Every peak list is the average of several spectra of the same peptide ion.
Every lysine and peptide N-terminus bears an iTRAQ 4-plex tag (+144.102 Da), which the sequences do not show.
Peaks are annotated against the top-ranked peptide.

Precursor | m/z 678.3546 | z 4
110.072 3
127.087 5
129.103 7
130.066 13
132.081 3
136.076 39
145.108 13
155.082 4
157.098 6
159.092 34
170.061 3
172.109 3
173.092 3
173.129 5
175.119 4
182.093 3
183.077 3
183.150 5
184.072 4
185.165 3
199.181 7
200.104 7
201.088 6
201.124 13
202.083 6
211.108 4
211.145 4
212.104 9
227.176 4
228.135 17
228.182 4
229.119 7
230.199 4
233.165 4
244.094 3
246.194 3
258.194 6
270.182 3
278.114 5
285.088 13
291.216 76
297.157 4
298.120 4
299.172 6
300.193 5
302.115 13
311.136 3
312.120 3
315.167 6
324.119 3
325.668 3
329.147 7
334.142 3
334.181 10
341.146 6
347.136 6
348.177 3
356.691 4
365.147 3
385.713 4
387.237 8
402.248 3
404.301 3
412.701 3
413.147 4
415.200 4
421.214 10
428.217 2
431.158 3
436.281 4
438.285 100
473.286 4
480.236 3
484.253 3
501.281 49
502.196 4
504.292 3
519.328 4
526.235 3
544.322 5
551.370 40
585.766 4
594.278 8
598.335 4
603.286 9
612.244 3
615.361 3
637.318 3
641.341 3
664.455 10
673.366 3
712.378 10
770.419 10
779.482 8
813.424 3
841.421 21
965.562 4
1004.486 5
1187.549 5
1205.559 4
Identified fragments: 291.22 y(1) +K | 438.29 y(2) +F | 551.37 y(3) +I | 664.46 y(4) +I | 779.48 y(5) +D | 965.56 y(6) +W | 258.19 b(1) +I | 387.24 b(2) +E | 501.28 b(3) +N | 598.34 b(4) +P | 712.38 b(5) +N | 841.42 b(6) +E | 1004.49 b(7) +Y | 1205.56 b(9) +NS | 484.25 b(3)-NH3 | 1187.55 b(9)-H2O | 230.20 a(1) | 473.29 a(3) | 813.42 a(6) | 172.11 int. QA-CO | 173.09 int. AE-CO | 173.13 int. SI-CO | 183.08 int. AE-H2O | 184.07 int. NS-H2O | 199.18 int. II-CO | 200.10 int. QA | 201.09 int. AE | 201.12 int. SI | 202.08 int. NS | 212.10 int. NP | 227.18 int. II | 228.14 int. VQ | 229.12 int. DI | 244.09 int. EN | 278.11 int. YN | 297.16 int. NSI-H2O | 299.17 int. VQA | 300.19 int. SIV | 302.12 int. WD | 311.14 int. QAE-H2O | 315.17 int. NSI | 329.15 int. QAE | 341.15 int. ENP | 347.14 int. YNS-H2O | 365.15 int. YNS | 413.15 int. EWD-H2O | 415.20 int. WDI | 428.22 int. VQAE | 431.16 int. EWD | 502.20 int. AEWD | 136.08 Imm-Y | 159.09 Imm-W | 145.11 whole tag
Best candidate: IENPNEYNSIVQAEWDIIFK - near certain, 99%
Cleavages seen: 14 of 19; Species: Plasmodium falciparum

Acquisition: Sample organism: Plasmodium falciparum. Fragmentation was carried out by HCD.